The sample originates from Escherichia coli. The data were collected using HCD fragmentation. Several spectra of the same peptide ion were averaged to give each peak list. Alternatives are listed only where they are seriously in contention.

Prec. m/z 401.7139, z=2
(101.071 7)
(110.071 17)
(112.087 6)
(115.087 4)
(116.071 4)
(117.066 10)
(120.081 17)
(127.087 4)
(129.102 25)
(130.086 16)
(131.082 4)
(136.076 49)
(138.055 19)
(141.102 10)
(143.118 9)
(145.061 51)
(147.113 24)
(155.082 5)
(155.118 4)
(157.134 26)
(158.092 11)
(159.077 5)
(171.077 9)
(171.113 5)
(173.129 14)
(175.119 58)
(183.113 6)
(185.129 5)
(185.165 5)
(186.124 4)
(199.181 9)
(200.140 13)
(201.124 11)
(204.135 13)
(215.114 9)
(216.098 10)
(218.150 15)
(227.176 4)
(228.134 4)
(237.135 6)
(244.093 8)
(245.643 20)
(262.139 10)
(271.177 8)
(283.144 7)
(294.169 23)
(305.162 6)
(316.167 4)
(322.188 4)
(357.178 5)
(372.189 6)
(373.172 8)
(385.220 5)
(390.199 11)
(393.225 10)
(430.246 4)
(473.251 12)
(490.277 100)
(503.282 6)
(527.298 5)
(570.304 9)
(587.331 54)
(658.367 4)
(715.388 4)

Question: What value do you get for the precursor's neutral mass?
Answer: 801.413 Da, calculated as (m/z − 1.00728) × 2.

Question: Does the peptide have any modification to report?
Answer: No, none.

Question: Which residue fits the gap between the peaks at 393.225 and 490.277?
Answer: With a residue mass of 97.053, proline (P) matches the gap of 97.052.

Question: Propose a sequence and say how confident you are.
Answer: SGAPPAFR - 0.99

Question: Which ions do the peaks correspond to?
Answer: 490.28 = y4; 175.12 = y1; 587.33 = y5; 145.06 = b2; 294.17 = y5^2; 245.64 = y4^2; 120.08 = imm(F); 473.25 = y4-NH3; 158.09 = y1-NH3; 216.10 = b3; 393.23 = y3; 117.07 = a2; 570.30 = y5-NH3; 305.16 = y2-NH3; 112.09 = imm(R-NH3); 316.17 = internal-PAF; 322.19 = y2; 658.37 = y6; 715.39 = y7

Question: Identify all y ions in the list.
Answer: y1, y2, y3, y4, y5, y6 and y7.

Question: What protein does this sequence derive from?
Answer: L-threonine 3-dehydrogenase (tdh, P07913), residues 240 to 247.

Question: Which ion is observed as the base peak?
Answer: The ion observed at m/z 490.277 is y4. It represents the last 4 residues (PAFR), charge 1+.